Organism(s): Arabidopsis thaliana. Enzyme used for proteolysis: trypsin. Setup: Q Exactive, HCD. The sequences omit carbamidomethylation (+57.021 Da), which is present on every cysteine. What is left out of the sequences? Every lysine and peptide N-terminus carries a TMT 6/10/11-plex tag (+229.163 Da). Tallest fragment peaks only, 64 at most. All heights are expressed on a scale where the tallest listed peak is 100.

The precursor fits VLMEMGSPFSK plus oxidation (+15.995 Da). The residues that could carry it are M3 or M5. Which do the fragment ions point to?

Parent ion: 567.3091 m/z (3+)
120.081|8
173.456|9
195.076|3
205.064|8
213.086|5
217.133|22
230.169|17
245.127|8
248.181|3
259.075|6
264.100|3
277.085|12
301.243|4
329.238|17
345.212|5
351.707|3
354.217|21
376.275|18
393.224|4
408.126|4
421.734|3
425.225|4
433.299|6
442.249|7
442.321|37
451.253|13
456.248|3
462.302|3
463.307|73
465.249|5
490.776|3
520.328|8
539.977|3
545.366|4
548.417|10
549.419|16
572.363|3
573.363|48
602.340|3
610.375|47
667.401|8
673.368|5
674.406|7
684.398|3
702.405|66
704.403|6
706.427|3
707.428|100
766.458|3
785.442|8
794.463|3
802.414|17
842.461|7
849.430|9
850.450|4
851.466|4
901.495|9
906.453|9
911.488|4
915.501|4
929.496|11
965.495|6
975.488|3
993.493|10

Placement on M5 fits b_3 at 573.363 and b_4 at 702.405; placement on M3 does not. Modification site M5, peptide VLMEM[Oxidation]GSPFSK.

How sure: 0.99
Fragment annotation: imm(F) = 120.081 | int. M[Oxidation]G = 205.064 | int. PF-CO = 217.133 | whole tag = 230.169 | int. PF = 245.127 | int. EM[Oxidation]-H2O = 259.075 | int. EM[Oxidation] = 277.085 | a_1 = 301.243 | b_1 = 329.238 | y_4-H2O 2+ = 345.212 | y_4 2+ = 354.217 | y_1 = 376.275 | int. MEM[Oxidation] = 408.126 | b_2 = 442.321 | y_2 = 463.307 | a_3 = 545.366 | b_3 = 573.363 | y_3 = 610.375 | a_4 = 674.406 | b_4-H2O = 684.398 | b_4 = 702.405 | y_4 = 707.428 | b_5-CH4SO = 785.442 | y_5 = 794.463 | b_6-CH4SO = 842.461 | b_6 = 906.453 | b_7-CH4SO = 929.496 | a_7 = 965.495 | b_7-H2O = 975.488 | b_7 = 993.493